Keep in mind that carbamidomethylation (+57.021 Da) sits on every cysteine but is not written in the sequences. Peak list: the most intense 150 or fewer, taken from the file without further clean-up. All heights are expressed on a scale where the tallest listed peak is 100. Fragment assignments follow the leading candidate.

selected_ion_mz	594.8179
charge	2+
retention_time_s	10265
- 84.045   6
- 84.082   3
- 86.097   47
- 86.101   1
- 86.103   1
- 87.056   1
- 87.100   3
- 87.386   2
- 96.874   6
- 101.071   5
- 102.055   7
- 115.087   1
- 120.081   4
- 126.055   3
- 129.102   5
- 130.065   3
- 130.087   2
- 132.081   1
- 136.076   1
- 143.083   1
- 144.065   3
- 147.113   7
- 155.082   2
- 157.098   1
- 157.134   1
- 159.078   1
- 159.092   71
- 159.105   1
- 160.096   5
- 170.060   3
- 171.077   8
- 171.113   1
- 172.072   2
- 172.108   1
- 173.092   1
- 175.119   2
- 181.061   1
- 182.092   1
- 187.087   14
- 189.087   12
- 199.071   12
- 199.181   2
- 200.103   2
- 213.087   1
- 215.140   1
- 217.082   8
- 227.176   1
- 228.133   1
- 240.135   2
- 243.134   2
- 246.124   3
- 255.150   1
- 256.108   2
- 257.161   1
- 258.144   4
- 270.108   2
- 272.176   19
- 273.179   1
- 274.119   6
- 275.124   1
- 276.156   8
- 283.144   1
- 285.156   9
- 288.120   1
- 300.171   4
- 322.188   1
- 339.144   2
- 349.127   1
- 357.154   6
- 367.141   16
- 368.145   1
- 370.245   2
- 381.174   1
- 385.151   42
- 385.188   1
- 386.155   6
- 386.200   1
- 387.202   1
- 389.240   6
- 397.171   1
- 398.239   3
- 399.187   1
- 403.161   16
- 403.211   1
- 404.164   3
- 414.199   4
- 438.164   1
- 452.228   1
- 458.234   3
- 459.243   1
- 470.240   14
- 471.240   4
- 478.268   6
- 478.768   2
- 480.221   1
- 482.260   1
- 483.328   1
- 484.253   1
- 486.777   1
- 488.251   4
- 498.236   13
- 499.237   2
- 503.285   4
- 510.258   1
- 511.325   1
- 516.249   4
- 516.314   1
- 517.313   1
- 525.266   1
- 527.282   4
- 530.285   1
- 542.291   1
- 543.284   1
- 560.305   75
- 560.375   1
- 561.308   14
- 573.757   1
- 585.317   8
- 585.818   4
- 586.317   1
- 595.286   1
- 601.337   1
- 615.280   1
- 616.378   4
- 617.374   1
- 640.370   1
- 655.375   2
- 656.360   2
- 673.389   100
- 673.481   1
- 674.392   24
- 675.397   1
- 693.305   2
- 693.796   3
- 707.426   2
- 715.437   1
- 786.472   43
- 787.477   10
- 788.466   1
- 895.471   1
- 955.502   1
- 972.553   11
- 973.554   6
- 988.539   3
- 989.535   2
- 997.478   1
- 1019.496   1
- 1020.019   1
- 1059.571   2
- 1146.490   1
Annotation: 84.05 immonium E-H2O | 84.08 immonium K-NH3 | 86.10 immonium L/I | 87.06 immonium N | 102.06 a1+ | 129.10 y1-H2O+ | 130.09 y1-NH3+ | 147.11 y1+ | 159.09 immonium W | 160.10 immonium W 13C | 171.11 internal LG | 172.07 internal GN | 189.09 a2+ | 199.07 b2-H2O+ | 199.18 internal IL-CO | 215.14 internal LE-CO | 217.08 b2+ | 227.18 internal IL | 228.13 internal NL | 243.13 internal LE | 246.12 internal SW-CO | 256.11 internal SW-H2O | 258.14 y2-H2O+ | 272.18 internal WI-CO | 273.18 internal WI-CO 13C | 274.12 internal SW | 275.12 internal SW 13C | 276.16 y2+ | 285.16 internal LGN | 300.17 internal WI | 385.15 b3-H2O+ | 386.16 b3-H2O+ 13C | 387.20 internal SWI | 389.24 y3+ | 398.24 internal ILGN | 403.16 b3+ | 404.16 b3+ 13C | 414.20 internal GNLE | 478.27 y8-NH3++ | 478.77 y8-NH3++ 13C | 486.78 y8++ | 488.25 a4+ | 498.24 b4-H2O+ | 499.24 b4-H2O+ 13C | 503.29 y4+ | 516.25 b4+ | 542.29 y5-H2O+ | 560.31 y5+ | 561.31 y5+ 13C | 655.38 y6-H2O+ | 656.36 y6-NH3+ | 673.39 y6+ | 674.39 y6+ 13C | 675.40 y6+ 13C2 | 786.47 y7+ | 787.48 y7+ 13C | 895.47 b8-H2O+ | 972.55 y8+ | 973.55 y8+ 13C
Peptide matches:
1. ESWILGNLEK (99%)
Molecular formula: C54H85N13O17
Error: +2.2 ppm
Matched intensity: 77%
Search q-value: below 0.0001

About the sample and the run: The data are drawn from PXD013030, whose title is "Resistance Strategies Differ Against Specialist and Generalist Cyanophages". Digestion of the proteins employed trypsin. Setup: Q Exactive, HCD.